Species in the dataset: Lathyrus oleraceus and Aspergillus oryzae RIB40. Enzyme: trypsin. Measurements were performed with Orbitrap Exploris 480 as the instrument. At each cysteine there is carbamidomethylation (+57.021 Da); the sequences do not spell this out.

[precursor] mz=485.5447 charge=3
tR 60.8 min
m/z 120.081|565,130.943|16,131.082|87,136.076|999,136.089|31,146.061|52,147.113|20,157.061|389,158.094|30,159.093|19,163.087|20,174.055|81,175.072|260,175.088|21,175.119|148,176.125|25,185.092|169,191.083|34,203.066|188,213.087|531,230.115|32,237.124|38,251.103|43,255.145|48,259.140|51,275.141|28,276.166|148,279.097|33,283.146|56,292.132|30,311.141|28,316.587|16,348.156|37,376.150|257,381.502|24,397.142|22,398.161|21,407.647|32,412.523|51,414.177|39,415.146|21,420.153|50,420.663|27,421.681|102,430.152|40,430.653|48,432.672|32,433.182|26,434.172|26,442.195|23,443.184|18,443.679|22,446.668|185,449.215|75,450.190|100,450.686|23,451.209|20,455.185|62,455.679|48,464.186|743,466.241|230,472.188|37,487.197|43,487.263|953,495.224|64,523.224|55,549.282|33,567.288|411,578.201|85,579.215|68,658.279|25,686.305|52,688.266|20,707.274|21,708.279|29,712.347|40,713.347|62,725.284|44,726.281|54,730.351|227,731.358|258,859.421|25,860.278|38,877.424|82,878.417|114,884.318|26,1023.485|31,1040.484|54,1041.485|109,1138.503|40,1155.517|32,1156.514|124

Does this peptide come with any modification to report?
Yes, report oxidation to kynurenine on W9.

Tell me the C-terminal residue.
Residue: arginine (R).

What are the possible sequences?
SDPDYFYTW(+3.99)TR
Posterior probability: 90%
Alternative assignments: -

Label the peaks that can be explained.
175.119,y1 +R
276.166,y2 +T
466.241,y3 +W(+3.99)
567.288,y4 +T
730.351,y5 +Y
877.424,y6 +F
1040.484,y7 +Y
1155.517,y8 +D
203.066,b2 +SD
415.146,b4 +PD
725.284,b6 +YF
158.094,y1-NH3
259.140,y2-NH3
449.215,y3-NH3
549.282,y4-H2O
275.141,y4-H2O++
712.347,y5-H2O
707.274,b6-H2O
175.072,a2
376.150,int(PDY)
120.081,imm F
136.076,imm Y
159.093,imm W
176.125,y1 iso1

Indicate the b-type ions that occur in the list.
b2, b4 and b6.

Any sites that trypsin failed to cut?
Zero missed sites.